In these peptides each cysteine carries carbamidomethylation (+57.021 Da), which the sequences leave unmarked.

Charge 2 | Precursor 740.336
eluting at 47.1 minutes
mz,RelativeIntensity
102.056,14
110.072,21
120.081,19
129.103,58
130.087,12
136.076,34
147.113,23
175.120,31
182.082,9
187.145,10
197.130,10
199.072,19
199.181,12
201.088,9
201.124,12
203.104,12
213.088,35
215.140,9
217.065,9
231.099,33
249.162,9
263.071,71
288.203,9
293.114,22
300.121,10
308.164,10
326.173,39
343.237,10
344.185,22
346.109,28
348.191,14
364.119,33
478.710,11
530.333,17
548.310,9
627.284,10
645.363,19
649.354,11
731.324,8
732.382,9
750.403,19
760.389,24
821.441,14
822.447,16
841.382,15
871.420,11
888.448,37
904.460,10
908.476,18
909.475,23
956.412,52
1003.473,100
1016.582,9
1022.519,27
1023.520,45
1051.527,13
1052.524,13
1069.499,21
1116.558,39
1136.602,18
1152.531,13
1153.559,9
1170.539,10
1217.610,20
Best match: M(+15.99)DTIDQDDELIR
Probability: 0.99
Formula: C59H98N16O26S
Theoretical neutral mass: 1478.6559 Da
Intensity explained: 36%
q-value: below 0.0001
From protein: Ubiquitin carboxyl-terminal hydrolase 9X (USP9X, Q93008)
Observed mass: 1478.657 Da
Order not shown by the fragments: M1-D2, E9-L10
Fragment annotation:
- 102.056: imm(E)
- 175.120: y1
- 199.072: b2-CH4SO
- 263.071: b2
- 288.203: y2
- 300.121: b3-CH4SO
- 346.109: b3-H2O
- 364.119: b3
- 530.333: y4
- 645.363: y5
- 760.389: y6
- 871.420: y7-NH3
- 888.448: y7
- 1003.473: y8
- 1116.558: y9
- 1217.610: y10

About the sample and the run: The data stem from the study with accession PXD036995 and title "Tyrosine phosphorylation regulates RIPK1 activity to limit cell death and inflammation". organism=Homo sapiens. Sample details: strain: HEK293T; material: cells; genotype: overexpression of Flag-tagged human RIPK1; treatment: anti-Flag pull-down of Flag-RIPK1; extract: anti-Flag immunoprecipitate, in-gel tryptic digest. Enzyme: trypsin. Tandem mass spectra were obtained on Orbitrap Fusion by means of HCD fragmentation.